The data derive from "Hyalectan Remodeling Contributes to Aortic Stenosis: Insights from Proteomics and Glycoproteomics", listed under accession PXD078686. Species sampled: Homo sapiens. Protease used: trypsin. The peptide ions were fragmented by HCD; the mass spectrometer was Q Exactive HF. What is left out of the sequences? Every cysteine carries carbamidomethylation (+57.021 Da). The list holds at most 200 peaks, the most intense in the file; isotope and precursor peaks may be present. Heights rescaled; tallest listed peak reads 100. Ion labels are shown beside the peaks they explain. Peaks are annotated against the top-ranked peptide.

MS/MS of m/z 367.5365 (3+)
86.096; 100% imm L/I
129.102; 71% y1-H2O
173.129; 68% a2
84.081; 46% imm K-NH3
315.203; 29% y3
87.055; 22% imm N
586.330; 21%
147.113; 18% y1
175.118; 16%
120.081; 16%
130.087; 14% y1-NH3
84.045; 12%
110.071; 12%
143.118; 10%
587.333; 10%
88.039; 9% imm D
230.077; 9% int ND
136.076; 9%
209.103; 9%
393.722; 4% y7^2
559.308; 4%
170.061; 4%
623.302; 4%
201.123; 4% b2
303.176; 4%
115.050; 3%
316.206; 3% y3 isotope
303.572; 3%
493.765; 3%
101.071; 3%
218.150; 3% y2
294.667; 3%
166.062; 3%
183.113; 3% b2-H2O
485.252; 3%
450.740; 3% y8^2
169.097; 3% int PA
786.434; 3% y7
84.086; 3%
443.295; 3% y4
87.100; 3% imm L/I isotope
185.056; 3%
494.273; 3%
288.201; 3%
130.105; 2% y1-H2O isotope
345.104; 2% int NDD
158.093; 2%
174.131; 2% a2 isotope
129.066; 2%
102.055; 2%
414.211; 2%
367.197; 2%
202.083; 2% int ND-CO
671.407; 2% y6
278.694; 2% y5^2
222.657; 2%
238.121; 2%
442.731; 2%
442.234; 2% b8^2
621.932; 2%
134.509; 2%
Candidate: SLNDDLKPAK
Assignment confidence: confident, 99%
Other contenders: none
Share of listed intensity explained: 70%
Bonds covered: 8 of 9
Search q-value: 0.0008
Precursor neutral mass: 1099.588 Da
Specificity: one end was not made by the enzyme